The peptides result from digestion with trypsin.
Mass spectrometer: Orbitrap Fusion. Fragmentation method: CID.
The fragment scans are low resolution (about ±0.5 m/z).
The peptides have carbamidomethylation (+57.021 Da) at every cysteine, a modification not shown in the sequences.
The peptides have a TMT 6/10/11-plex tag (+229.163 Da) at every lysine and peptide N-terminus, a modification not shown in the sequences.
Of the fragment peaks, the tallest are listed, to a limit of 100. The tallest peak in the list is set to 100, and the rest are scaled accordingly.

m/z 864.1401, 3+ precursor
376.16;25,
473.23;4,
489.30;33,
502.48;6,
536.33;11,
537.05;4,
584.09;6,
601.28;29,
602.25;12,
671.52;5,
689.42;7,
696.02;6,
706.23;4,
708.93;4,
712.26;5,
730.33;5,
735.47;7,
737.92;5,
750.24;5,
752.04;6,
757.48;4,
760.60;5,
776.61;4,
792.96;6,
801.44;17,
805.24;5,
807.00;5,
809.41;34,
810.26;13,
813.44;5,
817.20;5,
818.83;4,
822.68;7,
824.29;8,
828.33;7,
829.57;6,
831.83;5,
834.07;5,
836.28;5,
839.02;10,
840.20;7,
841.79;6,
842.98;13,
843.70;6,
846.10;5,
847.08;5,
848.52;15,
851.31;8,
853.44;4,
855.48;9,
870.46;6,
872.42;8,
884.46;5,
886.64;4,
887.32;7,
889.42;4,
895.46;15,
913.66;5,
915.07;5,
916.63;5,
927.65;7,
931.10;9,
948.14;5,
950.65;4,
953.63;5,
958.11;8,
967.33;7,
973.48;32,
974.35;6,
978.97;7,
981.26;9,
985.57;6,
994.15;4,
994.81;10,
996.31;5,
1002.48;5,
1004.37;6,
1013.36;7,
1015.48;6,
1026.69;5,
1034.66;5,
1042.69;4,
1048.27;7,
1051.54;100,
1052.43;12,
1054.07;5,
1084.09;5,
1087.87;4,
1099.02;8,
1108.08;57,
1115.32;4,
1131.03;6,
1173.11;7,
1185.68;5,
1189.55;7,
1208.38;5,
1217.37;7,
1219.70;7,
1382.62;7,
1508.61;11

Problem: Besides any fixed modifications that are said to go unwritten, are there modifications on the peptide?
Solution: No modifications to list.

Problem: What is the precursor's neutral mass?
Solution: Result 2589.398 Da; calc: (m/z − 1.00728) × 3.

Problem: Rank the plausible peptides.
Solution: NGSLPDCPPPEDPAIAQLLK
Reliability: 99%

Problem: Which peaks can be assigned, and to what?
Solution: 376.16 = y1, 489.30 = y2, 801.44 = y5, 985.57 = y7, 809.41 = y13(2+), 889.42 = y14(2+), 601.28 = b4, 813.44 = b6, 973.48 = b7, 1508.61 = b12, 839.02 = b14(2+), 895.46 = b15(2+), 931.10 = b16(2+), 994.81 = b17(2+), 1051.54 = b18(2+), 1108.08 = b19(2+), 602.25 = b4+i, 974.35 = b7+i

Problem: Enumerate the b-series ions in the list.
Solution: b4, b6, b7, b12, b14, b15, b16, b17, b18 and b19.

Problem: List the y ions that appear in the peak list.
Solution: y1, y2, y5, y7, y13 and y14.

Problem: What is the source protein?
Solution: Phosphoinositide 3-kinase regulatory subunit 4 (PIK3R4, Q99570), residues 753 to 772.

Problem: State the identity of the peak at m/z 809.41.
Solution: The ion y13(2+) accounts for m/z 809.41: the last 13 residues (PPPEDPAIAQLLK), charge 2+.